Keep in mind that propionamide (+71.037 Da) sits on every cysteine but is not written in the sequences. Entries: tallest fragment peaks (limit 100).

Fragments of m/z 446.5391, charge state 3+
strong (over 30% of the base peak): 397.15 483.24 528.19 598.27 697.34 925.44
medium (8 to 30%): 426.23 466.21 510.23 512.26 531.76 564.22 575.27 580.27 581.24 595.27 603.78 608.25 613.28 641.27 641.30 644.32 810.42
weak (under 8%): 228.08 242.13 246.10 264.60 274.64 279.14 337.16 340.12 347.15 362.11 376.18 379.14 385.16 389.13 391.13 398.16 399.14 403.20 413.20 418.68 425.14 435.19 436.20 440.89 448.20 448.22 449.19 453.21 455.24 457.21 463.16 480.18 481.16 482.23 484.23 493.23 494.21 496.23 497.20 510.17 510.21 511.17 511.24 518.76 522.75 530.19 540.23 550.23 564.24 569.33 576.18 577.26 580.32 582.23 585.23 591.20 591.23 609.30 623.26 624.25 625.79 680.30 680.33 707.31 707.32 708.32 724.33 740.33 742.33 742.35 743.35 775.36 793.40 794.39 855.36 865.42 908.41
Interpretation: MGSHDIVDGNHR
Est. probability: 99%
Modified residues: none
Molecular formula: C53H84N20O19S
Calculated monoisotopic mass: 1336.5942 Da
Explained intensity: 60%
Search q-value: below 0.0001
Observed mass: 1336.595 Da
Fragment annotation:
* 242.13 = y4++
* 264.60 = b5++
* 340.12 = SHD internal
* 397.15 = GSHD internal
* 426.23 = y3
* 453.21 = SHDI internal
* 466.21 = y4-NH3
* 483.24 = y4
* 510.17 = b5-H2O
* 522.75 = y9-H2O++
* 528.19 = b5
* 531.76 = y9++
* 575.27 = y10++
* 581.24 = y5-NH3
* 595.27 = y11-NH3++
* 598.27 = y5
* 603.78 = y11++
* 613.28 = a6
* 623.26 = b6-H2O
* 641.27 = b6
* 680.30 = y6-NH3
* 697.34 = y6
* 740.33 = b7
* 793.40 = y7-NH3
* 810.42 = y7
* 855.36 = b8
* 908.41 = y8-NH3
* 925.44 = y8

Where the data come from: Sample species: Homo sapiens. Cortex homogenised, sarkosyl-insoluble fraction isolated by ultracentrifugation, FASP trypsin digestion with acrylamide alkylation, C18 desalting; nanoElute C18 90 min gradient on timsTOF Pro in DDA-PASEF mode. Sample conditions: material: cerebral cortex; clinical group: chronic traumatic encephalopathy; extract: sarkosyl-insoluble fraction. The protein sample was treated with trypsin for digestion. Spectra from timsTOF Pro.